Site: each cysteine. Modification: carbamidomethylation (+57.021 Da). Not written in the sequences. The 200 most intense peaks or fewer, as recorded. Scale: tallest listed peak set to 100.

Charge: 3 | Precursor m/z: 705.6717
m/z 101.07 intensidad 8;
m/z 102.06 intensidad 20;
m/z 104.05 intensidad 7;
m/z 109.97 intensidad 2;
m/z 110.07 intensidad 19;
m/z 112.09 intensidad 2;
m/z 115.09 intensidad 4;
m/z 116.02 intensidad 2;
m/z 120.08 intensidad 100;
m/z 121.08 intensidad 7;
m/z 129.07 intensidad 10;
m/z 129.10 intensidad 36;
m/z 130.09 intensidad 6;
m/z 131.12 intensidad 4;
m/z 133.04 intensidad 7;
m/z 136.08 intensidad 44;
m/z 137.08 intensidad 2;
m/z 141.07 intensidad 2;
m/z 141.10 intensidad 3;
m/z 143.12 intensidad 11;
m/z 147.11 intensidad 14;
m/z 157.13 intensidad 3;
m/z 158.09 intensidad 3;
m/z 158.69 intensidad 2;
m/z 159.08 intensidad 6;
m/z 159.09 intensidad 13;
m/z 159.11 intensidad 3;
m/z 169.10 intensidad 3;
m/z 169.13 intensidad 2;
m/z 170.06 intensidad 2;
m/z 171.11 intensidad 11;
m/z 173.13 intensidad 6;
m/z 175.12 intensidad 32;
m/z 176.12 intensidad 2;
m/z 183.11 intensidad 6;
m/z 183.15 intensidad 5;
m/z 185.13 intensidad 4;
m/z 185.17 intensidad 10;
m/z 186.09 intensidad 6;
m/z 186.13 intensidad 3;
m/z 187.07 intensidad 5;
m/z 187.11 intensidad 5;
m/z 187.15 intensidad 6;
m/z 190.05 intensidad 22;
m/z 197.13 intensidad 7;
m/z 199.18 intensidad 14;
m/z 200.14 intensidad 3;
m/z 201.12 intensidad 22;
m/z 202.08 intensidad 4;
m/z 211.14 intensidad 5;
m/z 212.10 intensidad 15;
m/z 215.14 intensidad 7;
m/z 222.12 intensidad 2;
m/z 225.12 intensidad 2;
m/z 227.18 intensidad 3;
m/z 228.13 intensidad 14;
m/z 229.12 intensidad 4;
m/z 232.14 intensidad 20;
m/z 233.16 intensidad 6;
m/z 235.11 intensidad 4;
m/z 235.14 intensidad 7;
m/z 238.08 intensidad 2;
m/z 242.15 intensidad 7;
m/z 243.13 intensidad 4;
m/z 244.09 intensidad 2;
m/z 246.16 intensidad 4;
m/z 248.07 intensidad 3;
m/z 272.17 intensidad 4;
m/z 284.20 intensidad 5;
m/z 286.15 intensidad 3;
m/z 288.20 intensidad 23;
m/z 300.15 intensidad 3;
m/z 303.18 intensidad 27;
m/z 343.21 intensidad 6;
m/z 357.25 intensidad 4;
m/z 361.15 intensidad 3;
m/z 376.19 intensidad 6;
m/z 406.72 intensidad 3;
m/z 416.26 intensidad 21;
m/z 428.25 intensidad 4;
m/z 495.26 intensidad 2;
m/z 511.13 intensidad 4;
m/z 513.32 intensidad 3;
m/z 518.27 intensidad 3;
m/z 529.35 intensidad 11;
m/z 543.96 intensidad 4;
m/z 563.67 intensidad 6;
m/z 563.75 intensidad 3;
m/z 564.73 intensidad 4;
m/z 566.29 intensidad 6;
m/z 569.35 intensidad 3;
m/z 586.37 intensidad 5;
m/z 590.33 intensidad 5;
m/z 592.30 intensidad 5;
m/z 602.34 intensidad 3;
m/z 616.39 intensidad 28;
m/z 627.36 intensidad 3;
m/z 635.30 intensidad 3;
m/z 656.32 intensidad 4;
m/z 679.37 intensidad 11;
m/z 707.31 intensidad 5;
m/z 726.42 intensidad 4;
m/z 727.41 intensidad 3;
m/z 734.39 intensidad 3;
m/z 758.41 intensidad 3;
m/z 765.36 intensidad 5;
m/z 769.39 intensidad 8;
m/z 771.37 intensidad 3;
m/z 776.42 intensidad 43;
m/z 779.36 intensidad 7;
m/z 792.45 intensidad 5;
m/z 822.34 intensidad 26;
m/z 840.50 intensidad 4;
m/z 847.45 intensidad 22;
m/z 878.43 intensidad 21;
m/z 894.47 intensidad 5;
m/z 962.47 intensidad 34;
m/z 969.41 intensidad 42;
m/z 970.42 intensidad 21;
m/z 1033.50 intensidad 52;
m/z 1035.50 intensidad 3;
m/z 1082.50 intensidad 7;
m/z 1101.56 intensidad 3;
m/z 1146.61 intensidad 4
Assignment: KCFGVDDFIADACSLIAGR (confident, 99%)
Theoretical neutral mass: 2113.9925 Da | Precursor mass error: +0.4 ppm | Share of listed intensity explained: 51% | Source protein: Major vault protein, putative (Tb10.70.0520, Q38AX5) | Precursor neutral mass: 2113.993 Da
Explained peaks:
175.12	y1
232.14	y2
303.18	y3
416.26	y4
529.35	y5
616.39	y6
776.42	y7
847.45	y8
962.47	y9
1033.50	y10
1146.61	y11
592.30	b5
707.31	b6
822.34	b7
969.41	b8
1082.50	b9
158.09	y1-NH3
286.15	y3-NH3
758.41	y7-H2O
101.07	internal AG-CO
129.07	internal AG
157.13	internal IA-CO
159.08	internal AD-CO
173.13	internal SL-CO
183.11	internal SL-H2O
185.13	internal IA
187.07	internal AD
199.18	internal LI-CO
201.12	internal SL
227.18	internal LI
242.15	internal IAG
248.07	internal CS
300.15	internal IAD
361.15	internal CSL
112.09	imm(R-NH3)
120.08	imm(F)
133.04	imm(C(cam))
121.08	imm(F) isotope
176.12	y1 isotope

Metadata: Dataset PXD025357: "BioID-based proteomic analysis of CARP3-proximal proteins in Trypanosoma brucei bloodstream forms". Sample species: Trypanosoma brucei. Sample details: material: cells; time: bloodstream form. enzyme=trypsin. Acquisition was done on Q Exactive. Note that fragments of known charge are reported as if singly charged.